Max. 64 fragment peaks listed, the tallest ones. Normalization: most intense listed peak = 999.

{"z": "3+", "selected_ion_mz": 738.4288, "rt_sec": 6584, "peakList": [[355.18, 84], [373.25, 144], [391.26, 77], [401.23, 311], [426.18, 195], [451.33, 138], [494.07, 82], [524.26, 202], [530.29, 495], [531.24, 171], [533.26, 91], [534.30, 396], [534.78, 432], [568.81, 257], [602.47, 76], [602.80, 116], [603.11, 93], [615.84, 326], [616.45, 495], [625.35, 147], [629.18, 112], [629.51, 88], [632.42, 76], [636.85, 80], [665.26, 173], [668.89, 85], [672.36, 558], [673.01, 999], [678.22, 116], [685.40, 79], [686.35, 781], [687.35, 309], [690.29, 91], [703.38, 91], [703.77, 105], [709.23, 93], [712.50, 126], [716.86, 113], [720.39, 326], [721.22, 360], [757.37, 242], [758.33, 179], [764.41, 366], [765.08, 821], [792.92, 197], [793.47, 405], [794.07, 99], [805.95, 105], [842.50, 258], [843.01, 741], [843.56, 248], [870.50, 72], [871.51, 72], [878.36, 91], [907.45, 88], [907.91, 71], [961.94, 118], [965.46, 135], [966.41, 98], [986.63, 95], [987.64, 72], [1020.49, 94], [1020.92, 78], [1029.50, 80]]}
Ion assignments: y3 +PER 401.23 | y4 +E 530.29 | y5 +V 629.18 | y6 +G 686.35 | y7 +A 757.37 | y8 +I 870.50 | b3 +[+304.2071]-LLT 632.42 | b6 +LQL 986.63 | b8^2+ +DE 615.84 | b9^2+ +L 672.36 | b11^2+ +IA 764.41 | b12^2+ +G 793.47 | b13^2+ +V 843.01 | b16^2+ +EPE 1020.49 | y6 M+1 687.35 | b6 M+1 987.64
Likeliest peptide: [+304.2071]-LLTLQLDELIAGVEPER
Confidence: 0.90
Mods: a TMTpro tag on the N-terminus; Molecular formula: C93[13C]7H170N22[15N]2O31; Calculated monoisotopic mass: 2212.2639 Da; Intensity explained: 36%; Bonds covered: 10 of 16; Source protein: DNA integrity scanning protein DisA (disA, A0A291QDF0); Position in protein: 230-246; Protein's organism: Streptomyces formicae; Precursor neutral mass: 2212.265 Da; Stretches of unproven order: L1-T3, L4-L6, D7-E8, P15-E16

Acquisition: Material from Streptomyces formicae was analysed. Conditions of this sample: material: whole-cell biomass; medium: SFM agar; time: 5 days growth. Cleaved with trypsin. The instrument in this experiment was Orbitrap Eclipse; ions were fragmented by CID. Low-resolution MS/MS; allow 0.5 m/z on fragment masses.